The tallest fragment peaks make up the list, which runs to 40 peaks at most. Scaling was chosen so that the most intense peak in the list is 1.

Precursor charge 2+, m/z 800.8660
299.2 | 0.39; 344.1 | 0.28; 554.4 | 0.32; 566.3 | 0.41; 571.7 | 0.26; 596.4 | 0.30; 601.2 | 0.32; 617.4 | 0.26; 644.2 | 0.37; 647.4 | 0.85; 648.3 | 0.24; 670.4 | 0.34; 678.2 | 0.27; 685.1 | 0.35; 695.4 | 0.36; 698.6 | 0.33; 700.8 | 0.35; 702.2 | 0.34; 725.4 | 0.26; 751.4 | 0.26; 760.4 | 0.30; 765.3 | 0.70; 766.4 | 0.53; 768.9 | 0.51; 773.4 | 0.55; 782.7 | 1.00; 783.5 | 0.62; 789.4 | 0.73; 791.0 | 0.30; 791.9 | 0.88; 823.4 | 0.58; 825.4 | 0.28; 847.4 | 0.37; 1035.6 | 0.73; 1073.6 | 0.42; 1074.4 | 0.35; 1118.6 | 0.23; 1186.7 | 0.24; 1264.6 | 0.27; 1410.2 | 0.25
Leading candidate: ADEVLSYQENGGYR
ID confidence: strong, 90%
Runners-up: none in contention
PTMs: none; Chemical formula: C68H101N19O26; Calculated mass: 1599.7165 Da; Precursor mass error: +0.6 ppm; Intensity explained: 24%; Bond coverage: 5 of 13; Protein match: Glycogen phosphorylase (glgP, P39123); Location: 681-694; Observed mass: 1599.717 Da
Fragment assignments: precursor-H2O++ at 791.9 | b9 at 1035.6 | y7 at 823.4 | y9 at 1073.6 | y5 at 566.3 | y6 at 695.4 | y9 isotope at 1074.4 | y10 at 1186.7

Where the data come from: The sample material stems from Bacillus subtilis subsp. subtilis str. 168. Conditions of this sample: strain: 168; material: affinity pull-down eluate; extract: SDS-PAGE gel band, in-gel trypsin digest. The protease here was trypsin. For these spectra the fragmentation method was CID. Fragment masses are of low resolution, good to about 0.5 m/z.